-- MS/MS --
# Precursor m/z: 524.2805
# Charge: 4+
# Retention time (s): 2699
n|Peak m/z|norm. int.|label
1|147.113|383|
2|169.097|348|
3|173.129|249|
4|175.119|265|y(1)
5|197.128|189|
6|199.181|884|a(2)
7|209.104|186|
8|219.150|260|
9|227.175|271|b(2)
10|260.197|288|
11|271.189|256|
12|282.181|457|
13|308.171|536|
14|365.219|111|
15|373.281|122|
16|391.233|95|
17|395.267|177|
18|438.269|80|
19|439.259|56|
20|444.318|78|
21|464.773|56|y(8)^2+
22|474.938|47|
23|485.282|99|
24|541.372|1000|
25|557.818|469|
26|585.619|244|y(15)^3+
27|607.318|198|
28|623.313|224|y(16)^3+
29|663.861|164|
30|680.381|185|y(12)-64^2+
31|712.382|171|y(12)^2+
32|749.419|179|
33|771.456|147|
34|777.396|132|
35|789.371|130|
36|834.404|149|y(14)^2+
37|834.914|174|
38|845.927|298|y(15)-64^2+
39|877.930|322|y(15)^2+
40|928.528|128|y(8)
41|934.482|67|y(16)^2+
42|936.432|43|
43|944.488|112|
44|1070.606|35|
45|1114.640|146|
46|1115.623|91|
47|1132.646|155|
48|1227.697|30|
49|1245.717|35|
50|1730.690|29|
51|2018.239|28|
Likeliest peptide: IILSDEGKM[Oxidation]YGRNELIAR
Confidence in the match: 90%
Formula: C90H152N26O29S | Precursor error: -0.5 ppm | Share of listed intensity explained: 31% | Bonds covered: 6 of 17 | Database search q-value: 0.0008 | Stretches of unproven order: D5-E6, G7-Y10, G11-A17
Looks chimeric with: VAHPIRPKPPSATSIPAILK, charge 4, m/z 524.07; its peaks: y(1) = 147.113, y(2) = 260.197, b(3) = 308.171, y(3) = 373.281, y(4) = 444.318, y(5) = 541.372

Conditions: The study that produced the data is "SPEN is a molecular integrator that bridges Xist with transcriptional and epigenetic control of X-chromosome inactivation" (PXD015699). Sample species: Mus musculus. Sample details: material: nuclear extract; extract: GFP-trap immunoprecipitate. Proteolytic enzyme: trypsin. The spectra come from Q Exactive HF-X, and fragmentation was by HCD.